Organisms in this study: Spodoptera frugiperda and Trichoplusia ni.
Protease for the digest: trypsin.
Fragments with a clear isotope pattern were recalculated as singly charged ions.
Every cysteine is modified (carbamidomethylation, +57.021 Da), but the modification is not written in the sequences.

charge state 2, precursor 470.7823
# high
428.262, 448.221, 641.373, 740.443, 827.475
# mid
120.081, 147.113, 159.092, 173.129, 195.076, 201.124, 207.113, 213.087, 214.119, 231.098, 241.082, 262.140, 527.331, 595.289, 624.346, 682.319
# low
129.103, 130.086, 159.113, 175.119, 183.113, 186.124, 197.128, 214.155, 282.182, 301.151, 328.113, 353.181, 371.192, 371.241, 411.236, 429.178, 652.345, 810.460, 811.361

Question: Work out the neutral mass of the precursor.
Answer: Take the m/z, subtract 1.00728, multiply what remains by 2, and you get 939.550 Da.

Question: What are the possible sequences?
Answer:
1) ISVNVGPVR | near certain

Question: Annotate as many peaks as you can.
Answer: {"a2": 173.129, "y1": 175.119, "b2-18": 183.113, "internal VN-28": 186.124, "internal PV": 197.128, "b2": 201.124, "internal VN": 214.119, "b3-18": 282.182, "internal SVN": 301.151, "y3": 371.241, "y4-17": 411.236, "y4": 428.262, "y5": 527.331, "y6-17": 624.346, "y6": 641.373, "y7": 740.443, "y8": 827.475}

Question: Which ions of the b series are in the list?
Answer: b2.

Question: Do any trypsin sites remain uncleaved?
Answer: No missed sites.

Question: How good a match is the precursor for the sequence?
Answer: Using the theoretical m/z of 470.7824, one obtains an error of -0.1 ppm.

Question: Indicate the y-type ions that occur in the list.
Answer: y1, y3, y4, y5, y6, y7 and y8.